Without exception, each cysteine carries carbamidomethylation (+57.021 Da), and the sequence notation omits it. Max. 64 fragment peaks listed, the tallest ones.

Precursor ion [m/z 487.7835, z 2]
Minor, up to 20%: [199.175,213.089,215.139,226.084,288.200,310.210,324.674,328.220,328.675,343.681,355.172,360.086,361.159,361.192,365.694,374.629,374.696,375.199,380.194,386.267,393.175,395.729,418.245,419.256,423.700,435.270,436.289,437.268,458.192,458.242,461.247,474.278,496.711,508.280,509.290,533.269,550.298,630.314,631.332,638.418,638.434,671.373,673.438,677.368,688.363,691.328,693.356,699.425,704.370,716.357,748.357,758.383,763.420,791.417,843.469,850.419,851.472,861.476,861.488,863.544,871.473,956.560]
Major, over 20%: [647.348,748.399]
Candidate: ILTPDFLR - confident
Modified residues: none
Molecular formula: C46H75N11O12
Calculated mass: 973.5597 Da
Organism: Caulobacter vibrioides
Neutral mass: 973.552 Da
Stretches of unproven order: L7-R8
Peak labels: y5 (647.348); y6 (748.399); y3 (435.270); b3 (328.220); y4 (550.298); y7-H2O (843.469); y7 (861.488); y6-H2O²⁺ (365.694); y5-NH3 (630.314); int. LT (215.139); y3-NH3 (418.245); y2 (288.200); y6²⁺ (374.696); y4-NH3 (533.269); b3-H2O (310.210)

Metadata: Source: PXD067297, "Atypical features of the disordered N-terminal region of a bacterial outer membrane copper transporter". Species: Caulobacter vibrioides NA1000. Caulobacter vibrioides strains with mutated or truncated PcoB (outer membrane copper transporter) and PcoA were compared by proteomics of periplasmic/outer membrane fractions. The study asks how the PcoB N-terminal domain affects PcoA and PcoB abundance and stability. Conditions of this sample: strain: NA1000; medium: PYE. The proteins were cleaved with trypsin. Instrument = timsTOF Pro.